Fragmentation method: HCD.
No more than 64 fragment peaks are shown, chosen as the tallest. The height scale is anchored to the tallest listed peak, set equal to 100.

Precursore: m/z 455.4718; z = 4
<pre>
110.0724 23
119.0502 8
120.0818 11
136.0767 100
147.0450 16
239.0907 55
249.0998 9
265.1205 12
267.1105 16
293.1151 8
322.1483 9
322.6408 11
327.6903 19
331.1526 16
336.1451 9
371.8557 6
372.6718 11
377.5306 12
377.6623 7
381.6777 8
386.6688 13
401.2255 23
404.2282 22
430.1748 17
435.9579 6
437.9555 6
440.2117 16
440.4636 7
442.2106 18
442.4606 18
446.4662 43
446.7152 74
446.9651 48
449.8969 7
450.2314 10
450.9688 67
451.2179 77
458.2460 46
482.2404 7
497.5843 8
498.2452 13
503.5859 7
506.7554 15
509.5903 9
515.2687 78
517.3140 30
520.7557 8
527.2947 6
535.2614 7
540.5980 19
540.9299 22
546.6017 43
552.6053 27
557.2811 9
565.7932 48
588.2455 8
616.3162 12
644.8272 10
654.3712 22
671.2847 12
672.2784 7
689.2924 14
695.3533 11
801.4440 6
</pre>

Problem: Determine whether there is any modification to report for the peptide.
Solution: No modifications to list.

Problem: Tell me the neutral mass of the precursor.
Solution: 1817.858 Da; that is (m/z − 1.00728) times 4.

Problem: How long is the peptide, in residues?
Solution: Residue count: 15.

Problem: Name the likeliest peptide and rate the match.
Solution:
1. YEHTGTTNNFHIQTR [99%]

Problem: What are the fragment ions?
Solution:
immonium Y 136.0767
y8 2+ 515.2687
parent-NH3 4+ 451.2179
parent-H2O 4+ 450.9688
y9 2+ 565.7932
y7 2+ 458.2460
y4 517.3140
y14 3+ 552.6053
immonium H 110.0724
y6 2+ 401.2255
y3 404.2282
y5 654.3712
y5 2+ 327.6903
b3 430.1748
int(EH) 267.1105
y8-NH3 2+ 506.7554
b6 689.2924
b7-H2O 2+ 386.6688
a2 265.1205
y10 2+ 616.3162
b6-H2O 671.2847
y9 3+ 377.5306
immonium F 120.0818
y12 2+ 695.3533
y11 2+ 644.8272
b6-H2O 2+ 336.1451
int(EH-H2O) 249.0998
y13 3+ 509.5903
y9-NH3 2+ 557.2811
b2 293.1151
b5 588.2455
y6 801.4440

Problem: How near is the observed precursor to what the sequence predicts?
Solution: The error is +7.5 ppm, given a calculated m/z of 455.4684.

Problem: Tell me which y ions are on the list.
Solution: y3, y4, y5, y6, y7, y8, y9, y10, y11, y12, y13 and y14.